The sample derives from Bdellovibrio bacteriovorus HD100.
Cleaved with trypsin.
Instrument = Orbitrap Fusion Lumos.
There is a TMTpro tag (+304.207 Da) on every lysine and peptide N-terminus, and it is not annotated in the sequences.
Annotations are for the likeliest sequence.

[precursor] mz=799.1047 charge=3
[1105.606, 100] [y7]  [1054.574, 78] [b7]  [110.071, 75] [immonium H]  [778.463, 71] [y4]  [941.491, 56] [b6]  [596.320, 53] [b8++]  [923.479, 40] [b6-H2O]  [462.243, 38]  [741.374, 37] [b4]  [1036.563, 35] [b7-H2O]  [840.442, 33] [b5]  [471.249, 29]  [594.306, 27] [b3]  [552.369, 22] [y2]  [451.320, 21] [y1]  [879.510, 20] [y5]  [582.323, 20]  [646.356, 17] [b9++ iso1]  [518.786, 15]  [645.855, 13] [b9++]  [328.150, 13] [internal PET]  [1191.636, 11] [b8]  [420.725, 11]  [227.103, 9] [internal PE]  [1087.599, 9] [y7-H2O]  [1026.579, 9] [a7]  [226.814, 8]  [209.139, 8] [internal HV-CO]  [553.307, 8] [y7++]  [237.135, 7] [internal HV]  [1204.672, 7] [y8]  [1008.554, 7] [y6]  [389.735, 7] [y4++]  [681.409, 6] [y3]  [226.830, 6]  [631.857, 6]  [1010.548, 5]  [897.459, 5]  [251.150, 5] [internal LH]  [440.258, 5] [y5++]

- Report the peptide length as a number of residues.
  Number of residues: 16.

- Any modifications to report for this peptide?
  Negative.

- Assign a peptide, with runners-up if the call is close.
  SSDFVTLHVPETPETK, 99%

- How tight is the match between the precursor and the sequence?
  Using the theoretical m/z of 799.1049, one obtains an error of -0.2 ppm.